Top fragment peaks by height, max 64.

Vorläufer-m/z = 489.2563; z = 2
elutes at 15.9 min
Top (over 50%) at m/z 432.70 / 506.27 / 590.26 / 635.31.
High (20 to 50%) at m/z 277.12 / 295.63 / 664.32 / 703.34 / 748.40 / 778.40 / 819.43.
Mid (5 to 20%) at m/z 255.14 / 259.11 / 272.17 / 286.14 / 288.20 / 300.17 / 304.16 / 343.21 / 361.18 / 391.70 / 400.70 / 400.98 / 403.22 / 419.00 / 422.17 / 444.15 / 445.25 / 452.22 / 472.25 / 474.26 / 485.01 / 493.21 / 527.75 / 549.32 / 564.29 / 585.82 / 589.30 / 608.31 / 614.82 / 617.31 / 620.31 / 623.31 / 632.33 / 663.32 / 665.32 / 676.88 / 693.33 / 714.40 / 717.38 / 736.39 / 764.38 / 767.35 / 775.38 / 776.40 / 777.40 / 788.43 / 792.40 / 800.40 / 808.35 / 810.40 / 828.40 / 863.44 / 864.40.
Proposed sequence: SAALEYAPR (0.99)
Modifications: none
Theoretical neutral mass: 976.4978 Da
Matched intensity: 23%
Bonds covered: 5 of 8
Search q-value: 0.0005
From protein: Oxidoreductase, short-chain dehydrogenase/reductase family (MXAN_1754, Q1DBG9)
Residues: 172-180
Species: Myxococcus xanthus
Order taken from the database: S1-A2, L4-E5, P8-R9
Assigned peaks: [(272.17, "y2 +PR"), (343.21, "y3 +A"), (506.27, "y4 +Y"), (748.40, "y6 +LE"), (819.43, "y7 +A"), (635.31, "b6"), (255.14, "y2-NH3"), (617.31, "y5-H2O")]

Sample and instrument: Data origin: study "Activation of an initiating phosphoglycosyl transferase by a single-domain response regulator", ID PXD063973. Sample species: Myxococcus xanthus DK 1622. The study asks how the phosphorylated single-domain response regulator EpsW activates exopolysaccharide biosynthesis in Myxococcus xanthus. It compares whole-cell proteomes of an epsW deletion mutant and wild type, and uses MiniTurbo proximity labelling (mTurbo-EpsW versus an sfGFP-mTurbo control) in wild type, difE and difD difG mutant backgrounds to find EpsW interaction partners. Cells grown exponentially in 1% CTT broth; whole-cell SLS lysis, trypsin digest and DIA, or biotin labelling, streptavidin pull-down and on-bead digest with DDA; nanoLC C18, Orbitrap Exploris 480, HCD. Sample conditions: strain: DK1622 background; material: cells. Enzyme: trypsin. Fragmentation was carried out by HCD, with Orbitrap Exploris 480 as the instrument.